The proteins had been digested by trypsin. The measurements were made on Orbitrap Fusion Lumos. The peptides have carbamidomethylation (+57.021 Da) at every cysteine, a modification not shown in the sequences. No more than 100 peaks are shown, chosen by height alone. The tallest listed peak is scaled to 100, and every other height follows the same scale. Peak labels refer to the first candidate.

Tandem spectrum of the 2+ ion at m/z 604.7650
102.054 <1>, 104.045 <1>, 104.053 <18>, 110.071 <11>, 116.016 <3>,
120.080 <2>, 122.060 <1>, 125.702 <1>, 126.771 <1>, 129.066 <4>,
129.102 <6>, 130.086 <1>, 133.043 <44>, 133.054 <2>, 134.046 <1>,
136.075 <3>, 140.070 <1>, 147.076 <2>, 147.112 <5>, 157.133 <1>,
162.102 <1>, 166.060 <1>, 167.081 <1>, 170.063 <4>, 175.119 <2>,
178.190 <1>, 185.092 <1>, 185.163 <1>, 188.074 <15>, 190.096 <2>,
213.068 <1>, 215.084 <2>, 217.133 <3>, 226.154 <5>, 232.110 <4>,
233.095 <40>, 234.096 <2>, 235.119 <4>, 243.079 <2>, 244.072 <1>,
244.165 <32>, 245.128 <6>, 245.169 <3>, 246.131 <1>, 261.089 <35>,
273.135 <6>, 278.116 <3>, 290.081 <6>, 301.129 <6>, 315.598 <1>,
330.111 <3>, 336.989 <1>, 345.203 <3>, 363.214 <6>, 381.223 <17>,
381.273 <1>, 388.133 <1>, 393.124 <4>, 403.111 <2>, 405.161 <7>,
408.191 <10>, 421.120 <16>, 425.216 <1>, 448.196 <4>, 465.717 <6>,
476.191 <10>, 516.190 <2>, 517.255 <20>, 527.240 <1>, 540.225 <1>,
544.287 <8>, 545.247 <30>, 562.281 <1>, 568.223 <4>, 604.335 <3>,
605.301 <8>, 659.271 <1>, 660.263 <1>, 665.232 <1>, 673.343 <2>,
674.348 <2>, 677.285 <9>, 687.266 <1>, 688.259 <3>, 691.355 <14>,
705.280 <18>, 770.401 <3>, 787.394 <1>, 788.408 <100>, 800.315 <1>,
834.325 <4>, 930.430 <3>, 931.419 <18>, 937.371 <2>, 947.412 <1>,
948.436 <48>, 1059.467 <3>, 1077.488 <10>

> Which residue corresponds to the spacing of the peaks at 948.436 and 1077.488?
Measured gap 129.052 versus residue mass 129.043: a match to glutamate (E).

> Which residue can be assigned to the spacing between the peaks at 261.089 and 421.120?
Gap of 160.031 observed, consistent with residue mass 160.031 for cysteine (C) with carbamidomethylation.

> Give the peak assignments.
immonium E at 102.054, immonium M at 104.053, immonium H at 110.071, immonium F at 120.080, y1-H2O+ at 129.102, y1-NH3+ at 130.086, immonium C(cam) at 133.043, immonium C(cam) iso1 at 134.046, immonium Y at 136.075, y1+ at 147.112, internal PF-CO at 217.133, y2-H2O+ at 226.154, a2+ at 233.095, a2+ iso1 at 234.096, internal HP at 235.119, b2-H2O+ at 243.079, y2+ at 244.165, internal PF at 245.128, y2+ iso1 at 245.169, internal PF iso1 at 246.131, b2+ at 261.089, internal YH-CO at 273.135, internal EC at 290.081, internal YH at 301.129, y3-H2O+ at 363.214, y3+ at 381.223, a3+ at 393.124, b3-H2O+ at 403.111, internal CPF at 405.161, internal PFY at 408.191, b3+ at 421.120, internal FYH at 448.196, y4+ at 544.287, internal PFYH at 545.247, internal CPFY at 568.223, y5+ at 691.355, y6+ at 788.408, y7-NH3+ at 931.419, y7+ at 948.436, y8-H2O+ at 1059.467, y8+ at 1077.488

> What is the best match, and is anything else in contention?
* MECPFYHPK - 99%